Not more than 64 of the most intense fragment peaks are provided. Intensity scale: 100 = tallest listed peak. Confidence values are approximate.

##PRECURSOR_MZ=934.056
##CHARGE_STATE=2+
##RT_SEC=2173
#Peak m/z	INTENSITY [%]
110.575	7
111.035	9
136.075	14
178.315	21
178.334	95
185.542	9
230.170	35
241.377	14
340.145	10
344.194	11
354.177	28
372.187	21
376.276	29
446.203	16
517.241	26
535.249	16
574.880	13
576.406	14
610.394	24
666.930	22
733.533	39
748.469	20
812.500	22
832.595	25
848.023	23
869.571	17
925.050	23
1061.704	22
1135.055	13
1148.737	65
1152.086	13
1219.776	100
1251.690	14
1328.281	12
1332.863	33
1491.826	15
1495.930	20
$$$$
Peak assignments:
ion	m/z
y(1) +K[TMT6plex]	376.276
y(2) +K[TMT6plex]	733.533
y(3) +V	832.595
y(5) +QT	1061.704
y(6) +S	1148.737
y(7) +A	1219.776
y(7)(2+)	610.394
y(8) +I	1332.863
y(8)(2+)	666.930
y(9) +Y	1495.930
y(9)(2+)	748.469
y(11)(2+) +GA	812.500
y(12)(2+) +A	848.023
b(5)	372.187
b(6) +Y	535.249
b(13)	1491.826
b(5)-H2O	354.177
b(6)-H2O	517.241
a(5)	344.194
precursor-H2O(2+)	925.050
Y immonium	136.075
cleaved tag	230.170
Likeliest peptide: ATAGAYIASQTVK[TMT6plex]K[TMT6plex] 99%
Modified residues: a TMT 6/10/11-plex tag on K13 and a TMT 6/10/11-plex tag on K14
Explained intensity: 70%
Bonds covered: 10 of 13
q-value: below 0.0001
Protein match: Proteasome subunit beta type-5 (PSMB5, P28074)

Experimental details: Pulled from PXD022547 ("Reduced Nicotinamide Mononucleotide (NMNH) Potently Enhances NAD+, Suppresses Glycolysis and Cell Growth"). The specimen is from Homo sapiens. Recorded for this sample: material: cultured cells. The sample was digested using trypsin. Instrument and fragmentation method: Orbitrap Fusion Lumos, HCD.